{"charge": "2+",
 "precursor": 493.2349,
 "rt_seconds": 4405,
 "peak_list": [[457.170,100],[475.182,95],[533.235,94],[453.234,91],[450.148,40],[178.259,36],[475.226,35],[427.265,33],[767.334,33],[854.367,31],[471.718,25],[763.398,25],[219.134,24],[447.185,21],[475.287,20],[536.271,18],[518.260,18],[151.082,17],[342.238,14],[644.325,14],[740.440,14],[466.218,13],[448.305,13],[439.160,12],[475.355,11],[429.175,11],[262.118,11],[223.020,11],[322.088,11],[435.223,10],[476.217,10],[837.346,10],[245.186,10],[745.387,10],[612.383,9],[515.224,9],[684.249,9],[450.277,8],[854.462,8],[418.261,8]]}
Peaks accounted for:
mz,ion
219.134,y(2) +SI
453.234,y(4) +SF
533.235,b(5)
767.334,b(7) +SF
854.367,b(8) +S
435.223,y(4)-18
515.224,b(5)-18
837.346,b(8)-17
Ranking:
1) EAFGQSFSI (prob. 90%)
Modifications: none | Share of listed intensity explained: 30% | Cleavages seen: 3 of 8 | Order not fixed by the main ion series: E1-Q5, S6-F7

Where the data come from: The sample under study is from Homo sapiens. Experimental condition: material: brain tumor tissue; clinical group: medulloblastoma; extract: HLA class I immunoprecipitation (W6/32). Protease treatment was omitted before the peptides were measured. Data were collected with CID fragmentation on Orbitrap Fusion Lumos.